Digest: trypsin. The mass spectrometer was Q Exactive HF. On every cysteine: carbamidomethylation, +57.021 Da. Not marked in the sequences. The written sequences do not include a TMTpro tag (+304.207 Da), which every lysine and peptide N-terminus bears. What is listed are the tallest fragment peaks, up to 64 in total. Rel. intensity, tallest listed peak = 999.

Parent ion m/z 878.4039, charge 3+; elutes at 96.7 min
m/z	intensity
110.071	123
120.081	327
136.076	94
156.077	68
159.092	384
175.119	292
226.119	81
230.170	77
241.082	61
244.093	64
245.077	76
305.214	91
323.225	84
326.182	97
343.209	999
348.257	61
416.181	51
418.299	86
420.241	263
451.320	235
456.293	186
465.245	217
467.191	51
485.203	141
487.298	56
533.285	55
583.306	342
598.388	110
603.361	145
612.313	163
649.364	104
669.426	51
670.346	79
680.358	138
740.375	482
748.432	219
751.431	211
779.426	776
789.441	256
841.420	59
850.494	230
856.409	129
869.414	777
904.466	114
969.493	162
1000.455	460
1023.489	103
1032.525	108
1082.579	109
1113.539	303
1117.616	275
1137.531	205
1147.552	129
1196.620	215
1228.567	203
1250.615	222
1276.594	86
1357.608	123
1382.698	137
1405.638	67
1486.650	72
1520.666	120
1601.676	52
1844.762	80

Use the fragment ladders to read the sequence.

A neutral mass of 2632.190 Da follows from the precursor at m/z 878.4039 with charge 3+.

y series (read from the C-terminus; start 19.018, water plus a proton):
y1 175.119: +156.101 = R
y3 343.209: +168.090 = a gap, perhaps A + P
y4 456.293: +113.084 = L/I
y5 603.361: +147.068 = F
y6 789.441: +186.080 = W
y7 904.466: +115.025 = D
y8 1032.525: +128.059 = Q
y9 1147.552: +115.027 = D
y10 1276.594: +129.042 = E
y11 1405.638: +129.044 = E
y12 1520.666: +115.028 = D
What is left from the last y ion to MH+: 1112.53 = a gap, left open

For the b series, read from the N-terminus and start from a proton (1.007):
b1 465.245: +464.238 = C(+57.02) with the terminal +304.21
b2 612.313: +147.068 = F
b3 740.375: +128.062 = Q
b4 869.414: +129.039 = E
b5 1000.455: +131.041 = M
b6 1113.539: +113.084 = L/I
b7 1228.567: +115.028 = D
b8 1357.608: +129.041 = E
b9 1486.650: +129.042 = E
b10 1601.676: +115.026 = D
b12 1844.762: +243.086 = a gap, perhaps D + Q, or E + N, or G + W

That gives CFQEMLDEEDQDWFL[168.090]R; these steps do not settle the rest. Each L may be isoleucine.

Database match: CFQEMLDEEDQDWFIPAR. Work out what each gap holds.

168.090 = PA (calculated 168.090)
The peptide's calculated mass is 2632.190 Da.

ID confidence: 0.99
Fragment assignments: 120.081 -> Imm-F; 159.092 -> Imm-W; 175.119 -> y1; 244.093 -> internal-DQ; 245.077 -> internal-DE; 305.214 -> cleaved tag; 326.182 -> y3-NH3; 343.209 -> y3; 456.293 -> y4; 465.245 -> b1; 603.361 -> y5; 612.313 -> b2; 740.375 -> b3; 789.441 -> y6; 841.420 -> a4; 869.414 -> b4; 904.466 -> y7; 1000.455 -> b5; 1032.525 -> y8; 1113.539 -> b6; 1147.552 -> y9; 1228.567 -> b7; 1276.594 -> y10; 1357.608 -> b8; 1405.638 -> y11; 1486.650 -> b9; 1520.666 -> y12; 1601.676 -> b10; 1844.762 -> b12